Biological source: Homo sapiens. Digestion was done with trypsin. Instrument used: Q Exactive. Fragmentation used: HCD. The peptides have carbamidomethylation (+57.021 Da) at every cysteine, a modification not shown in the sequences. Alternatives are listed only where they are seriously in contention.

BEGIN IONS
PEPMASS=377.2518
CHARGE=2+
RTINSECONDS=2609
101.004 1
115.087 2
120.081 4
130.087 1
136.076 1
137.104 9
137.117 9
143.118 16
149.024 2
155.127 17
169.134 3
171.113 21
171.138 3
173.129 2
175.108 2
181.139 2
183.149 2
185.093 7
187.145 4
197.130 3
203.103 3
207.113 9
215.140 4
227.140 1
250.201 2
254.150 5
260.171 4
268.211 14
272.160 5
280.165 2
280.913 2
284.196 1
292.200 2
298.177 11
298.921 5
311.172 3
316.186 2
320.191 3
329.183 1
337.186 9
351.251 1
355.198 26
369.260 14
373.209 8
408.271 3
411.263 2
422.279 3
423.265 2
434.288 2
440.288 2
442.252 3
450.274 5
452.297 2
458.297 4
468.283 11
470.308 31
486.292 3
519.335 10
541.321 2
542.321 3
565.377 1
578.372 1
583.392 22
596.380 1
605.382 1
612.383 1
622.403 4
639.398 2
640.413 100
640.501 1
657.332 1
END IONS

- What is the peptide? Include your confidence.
  LGITTIK[Label:13C(6)15N(2)]
Assignment confidence: 99%
Close rivals: none in contention

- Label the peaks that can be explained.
  137.117 y(1)-H2O
143.118 a(2)
155.127 y(1)
171.113 b(2)
175.108 internal TT-CO
185.093 internal TT-H2O
187.145 internal IT-CO
197.130 internal IT-H2O
203.103 internal TT
215.140 internal IT
250.201 y(2)-H2O
254.150 internal GIT-H2O
268.211 y(2)
272.160 internal GIT
284.196 b(3)
292.200 y(5) 2+
298.177 internal ITT-H2O
316.186 internal ITT
351.251 y(3)-H2O
369.260 y(3)
373.209 internal GITT
452.297 y(4)-H2O
458.297 a(5)
468.283 b(5)-H2O
470.308 y(4)
486.292 b(5)
565.377 y(5)-H2O
583.392 y(5)
622.403 y(6)-H2O
640.413 y(6)

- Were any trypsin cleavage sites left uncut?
  No, none.